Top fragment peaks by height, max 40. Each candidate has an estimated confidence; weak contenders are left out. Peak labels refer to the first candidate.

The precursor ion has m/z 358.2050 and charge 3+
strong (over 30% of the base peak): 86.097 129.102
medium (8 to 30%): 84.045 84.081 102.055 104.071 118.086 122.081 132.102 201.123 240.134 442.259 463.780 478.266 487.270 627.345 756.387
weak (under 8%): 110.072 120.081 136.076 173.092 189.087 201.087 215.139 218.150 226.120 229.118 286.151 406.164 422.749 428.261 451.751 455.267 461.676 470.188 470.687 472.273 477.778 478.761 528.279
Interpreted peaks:
- y2, 218.150
- y7++, 422.749
- y8++, 487.270
- b2, 229.118
- b5, 627.345
- y8-H2O++, 478.266
- y8-NH3++, 478.761
- a2, 201.123
- ERLE internal, 528.279
- immonium E-H2O, 84.045
- immonium K-NH3, 84.081
- immonium L/I, 86.097
- immonium E, 102.055
Peptide call: VERLEVEKA - 98%
Modified residues: none; Theoretical neutral mass: 1071.5924 Da; Precursor error: +0.7 ppm; Share of listed intensity explained: 46%; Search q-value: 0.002; From protein: Vigilin (HDLBP, Q00341); Protein positions: 224-232; Precursor neutral mass: 1071.593 Da; Order taken from the database: R3-E5, V6-E7, K8-A9

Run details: The sample was prepared from Homo sapiens. The sample: strain: HMy2.C1R transfected with HLA-B*40:02; material: B lymphoblastoid cells; extract: HLA class I-bound peptides (W6/32 immunoaffinity, acid elution). Note that the peptides were measured with no protease digestion. MS instrument: Q Exactive | fragmentation: HCD.